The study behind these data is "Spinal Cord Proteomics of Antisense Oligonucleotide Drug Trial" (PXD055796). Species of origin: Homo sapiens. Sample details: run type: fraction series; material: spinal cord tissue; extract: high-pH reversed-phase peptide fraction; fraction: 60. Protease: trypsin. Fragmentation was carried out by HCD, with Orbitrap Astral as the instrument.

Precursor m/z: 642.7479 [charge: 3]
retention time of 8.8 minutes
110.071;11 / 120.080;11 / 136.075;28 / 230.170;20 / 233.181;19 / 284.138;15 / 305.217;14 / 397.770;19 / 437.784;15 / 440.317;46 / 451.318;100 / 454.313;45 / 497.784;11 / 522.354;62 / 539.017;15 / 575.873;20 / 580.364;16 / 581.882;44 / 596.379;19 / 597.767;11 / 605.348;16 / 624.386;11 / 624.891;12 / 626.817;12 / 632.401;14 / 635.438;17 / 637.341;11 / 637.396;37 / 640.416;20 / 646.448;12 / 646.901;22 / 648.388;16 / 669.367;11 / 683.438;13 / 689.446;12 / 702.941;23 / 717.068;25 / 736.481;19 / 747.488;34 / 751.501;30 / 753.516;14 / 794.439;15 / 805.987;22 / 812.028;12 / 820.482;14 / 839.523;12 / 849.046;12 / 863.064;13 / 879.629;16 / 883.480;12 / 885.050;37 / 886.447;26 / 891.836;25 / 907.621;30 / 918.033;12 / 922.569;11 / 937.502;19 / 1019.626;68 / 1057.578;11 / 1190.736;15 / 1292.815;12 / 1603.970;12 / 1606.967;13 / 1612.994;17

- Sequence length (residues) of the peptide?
  9 residues in total.

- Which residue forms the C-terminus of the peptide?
  Lysine, K.

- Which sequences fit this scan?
  #1 [TMTpro]-K[TMTpro]GLPWTLAK[TMTpro] [99%]

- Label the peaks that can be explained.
  b2(2+): 397.770
y1: 451.318
b3(2+): 454.313
y2: 522.354
y3: 635.438
b6-H2O(2+): 637.396
b7(2+): 702.941
y4: 736.481
a3: 879.629
b3: 907.621
y5: 922.569
y6: 1019.626
b5: 1190.736